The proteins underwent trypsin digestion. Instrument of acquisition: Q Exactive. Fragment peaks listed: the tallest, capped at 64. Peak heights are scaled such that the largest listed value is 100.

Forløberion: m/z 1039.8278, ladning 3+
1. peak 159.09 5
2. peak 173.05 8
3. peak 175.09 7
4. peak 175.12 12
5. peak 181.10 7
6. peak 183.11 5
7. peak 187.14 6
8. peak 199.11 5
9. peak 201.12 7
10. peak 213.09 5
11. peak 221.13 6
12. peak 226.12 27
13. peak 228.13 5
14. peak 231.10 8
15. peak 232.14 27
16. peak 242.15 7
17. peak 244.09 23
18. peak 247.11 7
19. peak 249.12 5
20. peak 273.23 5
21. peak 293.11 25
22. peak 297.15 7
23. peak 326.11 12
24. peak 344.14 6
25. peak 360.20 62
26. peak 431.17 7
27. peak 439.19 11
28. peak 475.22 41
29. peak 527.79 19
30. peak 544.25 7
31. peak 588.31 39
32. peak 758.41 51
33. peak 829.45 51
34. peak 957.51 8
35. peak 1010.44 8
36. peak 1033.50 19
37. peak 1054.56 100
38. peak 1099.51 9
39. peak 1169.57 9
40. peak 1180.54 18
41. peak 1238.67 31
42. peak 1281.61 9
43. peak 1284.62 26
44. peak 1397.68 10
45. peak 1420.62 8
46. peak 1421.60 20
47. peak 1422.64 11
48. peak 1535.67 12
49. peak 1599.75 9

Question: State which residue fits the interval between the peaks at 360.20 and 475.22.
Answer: The gap comes to 115.02. The residue that fits is aspartate (D), residue mass 115.03.

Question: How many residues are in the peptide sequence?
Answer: It has 28 residues.

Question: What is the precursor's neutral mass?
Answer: The m/z less the proton mass (1.00728), all multiplied by 3, is 3116.462 Da.

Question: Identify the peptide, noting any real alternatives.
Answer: FTPTLQM[Oxidation]TYVTEYELDDPQAGIIDGAGR
Match probability: 0.99
Close rivals: -

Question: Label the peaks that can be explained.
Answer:
m/z 1054.56: y(11)+
m/z 360.20: y(4)+
m/z 758.41: y(8)+
m/z 829.45: y(9)+
m/z 475.22: y(5)+
m/z 588.31: y(6)+
m/z 232.14: y(2)+
m/z 226.12: PQ internal
m/z 1284.62: y(13)+
m/z 293.11: EY internal
m/z 244.09: DGA internal
m/z 527.79: y(11)++
m/z 1180.54: b(10)-H2O+
m/z 175.12: y(1)+
m/z 1397.68: y(14)+
m/z 1281.61: b(11)-H2O+
m/z 1169.57: y(12)+
m/z 1099.51: b(9)+
m/z 957.51: y(10)+
m/z 173.05: DG internal
m/z 231.10: TE internal
m/z 201.12: VT internal
m/z 181.10: TP-H2O internal
m/z 242.15: LQ internal
m/z 297.15: PQA internal
m/z 221.13: a(2)+
m/z 344.14: LDD internal
m/z 199.11: TP internal
m/z 183.11: VT-H2O internal
m/z 249.12: b(2)+
m/z 213.09: DP internal

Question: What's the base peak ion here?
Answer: The m/z 1054.56 peak is y(11)+, meaning the last 11 residues (PQAGIIDGAGR), charge 1+.

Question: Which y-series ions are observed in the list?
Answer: y1, y2, y4, y5, y6, y8, y9, y10, y11, y12, y13 and y14.

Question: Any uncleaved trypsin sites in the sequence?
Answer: No site was missed.

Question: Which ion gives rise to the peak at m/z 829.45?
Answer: m/z 829.45, ion y(9)+, the last 9 residues (AGIIDGAGR), charge 1+.